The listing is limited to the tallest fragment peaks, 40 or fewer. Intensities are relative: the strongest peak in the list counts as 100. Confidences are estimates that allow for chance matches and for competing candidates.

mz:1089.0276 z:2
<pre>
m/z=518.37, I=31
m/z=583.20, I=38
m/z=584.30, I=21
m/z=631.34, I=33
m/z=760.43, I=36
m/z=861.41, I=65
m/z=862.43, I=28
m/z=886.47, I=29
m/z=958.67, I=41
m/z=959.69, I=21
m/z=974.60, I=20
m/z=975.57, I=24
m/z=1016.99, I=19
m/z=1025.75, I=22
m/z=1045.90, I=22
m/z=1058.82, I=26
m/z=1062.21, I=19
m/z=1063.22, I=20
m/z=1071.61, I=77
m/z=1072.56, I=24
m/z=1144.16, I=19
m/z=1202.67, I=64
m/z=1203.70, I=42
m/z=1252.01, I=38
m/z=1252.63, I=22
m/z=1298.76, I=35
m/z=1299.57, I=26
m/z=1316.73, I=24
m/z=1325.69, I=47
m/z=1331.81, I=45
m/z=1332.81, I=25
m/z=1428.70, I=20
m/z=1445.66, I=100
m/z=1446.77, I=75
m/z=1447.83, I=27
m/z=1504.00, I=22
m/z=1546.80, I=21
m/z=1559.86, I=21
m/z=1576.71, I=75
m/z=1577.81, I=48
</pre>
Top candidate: EMINLMNENNLTELEIEK (99%)
Modified residues: none
Error: +0.7 ppm
Bond coverage: 9 of 17
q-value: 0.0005
Measured neutral mass: 2176.041 Da
Fragment annotation: y12 = 1445.66; b9-H2O or y9-NH3 = 1071.61; y12 isotope = 1446.77; y13 = 1576.71; y7 = 861.41; y10 = 1202.67; y13 isotope = 1577.81; y11 = 1331.81; y10 isotope = 1203.70; b5-H2O = 583.20; y6 = 760.43; y5 = 631.34; y4 = 518.37; y7 isotope = 862.43; y11 isotope = 1332.81; b11 = 1316.73; b8 = 975.57; b13 = 1546.80; y13-NH3 = 1559.86; y12-NH3 = 1428.70; y8 = 974.60

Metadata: Sample details: run type: fraction series; organism: Methanosaeta and Candidatus Velamenicoccus archaeovorus (enrichment culture); material: cells; medium: methanogenic medium with limonene as carbon source; extract: 10 000 S pellet (10kS cells); fraction: gel slice 10. The protein sample was treated with trypsin for digestion. Spectra from LTQ Orbitrap Velos, fragmentation method CID. Fragments were measured at unit resolution, so match them within 0.5 m/z.